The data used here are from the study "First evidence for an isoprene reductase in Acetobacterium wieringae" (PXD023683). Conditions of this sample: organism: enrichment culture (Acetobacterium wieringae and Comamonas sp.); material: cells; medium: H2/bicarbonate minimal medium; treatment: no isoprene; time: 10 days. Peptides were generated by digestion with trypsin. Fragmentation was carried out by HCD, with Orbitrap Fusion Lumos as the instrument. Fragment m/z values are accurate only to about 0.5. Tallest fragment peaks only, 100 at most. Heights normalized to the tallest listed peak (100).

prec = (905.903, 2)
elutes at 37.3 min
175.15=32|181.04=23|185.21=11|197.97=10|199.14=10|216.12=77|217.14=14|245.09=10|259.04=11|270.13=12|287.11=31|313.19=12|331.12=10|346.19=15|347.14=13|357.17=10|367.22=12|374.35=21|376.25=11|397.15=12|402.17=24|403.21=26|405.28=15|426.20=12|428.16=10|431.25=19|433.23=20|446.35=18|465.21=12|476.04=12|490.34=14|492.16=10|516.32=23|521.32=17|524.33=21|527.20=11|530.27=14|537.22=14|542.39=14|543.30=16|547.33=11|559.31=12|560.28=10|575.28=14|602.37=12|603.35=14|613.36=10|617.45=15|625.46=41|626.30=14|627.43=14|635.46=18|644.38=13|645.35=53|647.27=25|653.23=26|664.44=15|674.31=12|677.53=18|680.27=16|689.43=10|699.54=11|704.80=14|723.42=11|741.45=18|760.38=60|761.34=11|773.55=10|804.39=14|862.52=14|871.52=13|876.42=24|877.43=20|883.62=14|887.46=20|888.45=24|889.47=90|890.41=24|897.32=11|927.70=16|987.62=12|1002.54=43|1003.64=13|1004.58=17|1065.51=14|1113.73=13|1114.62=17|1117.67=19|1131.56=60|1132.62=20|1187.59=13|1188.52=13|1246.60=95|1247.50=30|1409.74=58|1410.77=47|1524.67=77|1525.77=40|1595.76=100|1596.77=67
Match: SQADYDELEDELLDR
P(correct): 0.99
PTMs: none | Molecular formula: C75H115N19O33 | Precursor neutral mass: 1809.791 Da
What each peak is:
m/z 175.15: y1
m/z 216.12: b2
m/z 270.13: b3-NH3
m/z 287.11: b3
m/z 402.17: b4
m/z 403.21: y3
m/z 516.32: y4
m/z 537.22: a5
m/z 645.35: y5
m/z 680.27: b6
m/z 760.38: y6
m/z 761.34: y6 M+1
m/z 862.52: y14++
m/z 889.47: y7
m/z 890.41: y7 M+1
m/z 1002.54: y8
m/z 1003.64: y8 M+1
m/z 1131.56: y9
m/z 1132.62: y9 M+1
m/z 1246.60: y10
m/z 1247.50: y10 M+1
m/z 1409.74: y11
m/z 1410.77: y11 M+1
m/z 1524.67: y12
m/z 1525.77: y12 M+1
m/z 1595.76: y13
m/z 1596.77: y13 M+1